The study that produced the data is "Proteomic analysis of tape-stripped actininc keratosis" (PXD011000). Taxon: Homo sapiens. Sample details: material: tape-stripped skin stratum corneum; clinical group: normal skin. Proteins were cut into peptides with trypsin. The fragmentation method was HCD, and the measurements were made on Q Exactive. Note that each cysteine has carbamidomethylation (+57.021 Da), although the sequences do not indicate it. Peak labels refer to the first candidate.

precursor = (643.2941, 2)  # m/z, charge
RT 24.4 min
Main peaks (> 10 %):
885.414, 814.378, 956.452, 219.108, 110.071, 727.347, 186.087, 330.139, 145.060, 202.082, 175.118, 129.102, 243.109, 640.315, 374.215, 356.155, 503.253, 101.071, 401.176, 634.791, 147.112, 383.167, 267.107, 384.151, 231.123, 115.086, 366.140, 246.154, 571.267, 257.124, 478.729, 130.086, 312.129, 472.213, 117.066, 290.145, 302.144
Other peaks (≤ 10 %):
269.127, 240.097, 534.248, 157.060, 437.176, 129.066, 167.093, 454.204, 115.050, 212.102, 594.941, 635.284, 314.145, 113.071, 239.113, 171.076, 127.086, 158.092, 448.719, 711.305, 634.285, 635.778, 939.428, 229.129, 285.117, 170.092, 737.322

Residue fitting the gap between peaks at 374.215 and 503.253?
A difference of 129.038 is observed; it matches glutamate (E), residue mass 129.043.

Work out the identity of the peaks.
imm(Q) = 101.071, imm(H) = 110.071, int(GG) = 115.050, a(2) = 117.066, b(2) = 145.060, y(1)-NH3 = 158.092, y(1) = 175.118, int(GQ) = 186.087, b(3) = 202.082, y(2)-NH3 = 229.129, int(HE-CO) = 239.113, int(GGQ) = 243.109, y(2) = 246.154, int(GQA) = 257.124, int(HE) = 267.107, a(4) = 302.144, b(4)-H2O = 312.129, int(GGQA) = 314.145, b(4) = 330.139, y(3) = 374.215, b(5)-H2O = 383.167, b(5)-NH3 = 384.151, b(5) = 401.176, b(6)-H2O = 454.204, b(6) = 472.213, y(9)++ = 478.729, y(4) = 503.253, y(10)-NH3++ = 534.248, y(11)++ = 571.267, p-H2O++ = 634.285, y(5) = 640.315, y(6) = 727.347, y(7) = 814.378, y(8) = 885.414, y(9)-NH3 = 939.428, y(9) = 956.452

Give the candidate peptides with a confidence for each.
SGGQAASSHEQAR (prob. 0.99)

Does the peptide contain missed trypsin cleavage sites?
There are none.

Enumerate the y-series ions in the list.
y1, y2, y3, y4, y5, y6, y7, y8, y9 and y11.

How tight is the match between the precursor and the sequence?
By calculation the m/z is 643.2976, which means an error of -5.5 ppm.